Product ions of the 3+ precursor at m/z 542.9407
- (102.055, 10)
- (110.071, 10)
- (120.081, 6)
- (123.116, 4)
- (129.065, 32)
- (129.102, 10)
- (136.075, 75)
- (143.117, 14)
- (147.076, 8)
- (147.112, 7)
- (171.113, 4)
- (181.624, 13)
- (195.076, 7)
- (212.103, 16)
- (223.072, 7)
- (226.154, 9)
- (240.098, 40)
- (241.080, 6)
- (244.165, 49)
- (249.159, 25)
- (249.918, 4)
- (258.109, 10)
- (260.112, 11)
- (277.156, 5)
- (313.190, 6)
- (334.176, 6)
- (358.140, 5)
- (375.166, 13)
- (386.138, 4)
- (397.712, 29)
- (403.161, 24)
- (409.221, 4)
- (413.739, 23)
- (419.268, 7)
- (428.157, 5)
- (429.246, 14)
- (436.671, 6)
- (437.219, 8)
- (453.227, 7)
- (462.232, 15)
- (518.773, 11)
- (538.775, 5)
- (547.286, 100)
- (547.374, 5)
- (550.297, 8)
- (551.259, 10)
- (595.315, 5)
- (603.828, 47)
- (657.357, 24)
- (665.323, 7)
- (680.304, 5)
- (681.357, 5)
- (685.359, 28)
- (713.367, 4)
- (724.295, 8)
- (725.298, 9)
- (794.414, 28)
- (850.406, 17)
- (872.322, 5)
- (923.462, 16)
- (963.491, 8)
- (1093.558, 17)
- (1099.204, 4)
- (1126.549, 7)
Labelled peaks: 147.112 -> y1; 244.165 -> y2; 429.246 -> y4; 657.357 -> y6; 794.414 -> y7; 397.712 -> y7²⁺; 923.462 -> y8; 462.232 -> y8²⁺; 518.773 -> y9²⁺; 1093.558 -> y10; 547.286 -> y10²⁺; 603.828 -> y11²⁺; 685.359 -> y12²⁺; 258.109 -> b2; 129.102 -> y1-H2O; 226.154 -> y2-H2O; 453.227 -> y8-H2O²⁺; 538.775 -> y10-NH3²⁺; 595.315 -> y11-NH3²⁺; 240.098 -> b2-H2O; 241.080 -> b2-NH3; 403.161 -> b3-H2O; 102.055 -> a1; 143.117 -> LG-CO internal; 171.113 -> LG internal; 249.159 -> YL-CO internal; 277.156 -> YL internal; 334.176 -> YLG internal; 110.071 -> Imm-H; 136.075 -> Imm-Y
Assignment: EQYLGLEHIDNAPK
ID confidence: 99%
Not ruled out: none in contention
Formula: C72H111N19O24
Error: -2.9 ppm
Share of listed intensity explained: 69%
Bonds covered: 10 of 13
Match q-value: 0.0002
Precursor neutral mass: 1625.800 Da
Order taken from the database: E1-Q2, I9-D10, N11-A12

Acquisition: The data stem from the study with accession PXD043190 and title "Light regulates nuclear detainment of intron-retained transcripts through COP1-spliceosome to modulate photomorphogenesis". Organism of origin: Arabidopsis thaliana. The sample: genotype: DCS2 overexpression (YFP tag); treatment: immunoprecipitation bait DCS2 (YFP tag). Digestion protease: trypsin. Spectra were acquired by HCD fragmentation; the instrument was Orbitrap Fusion.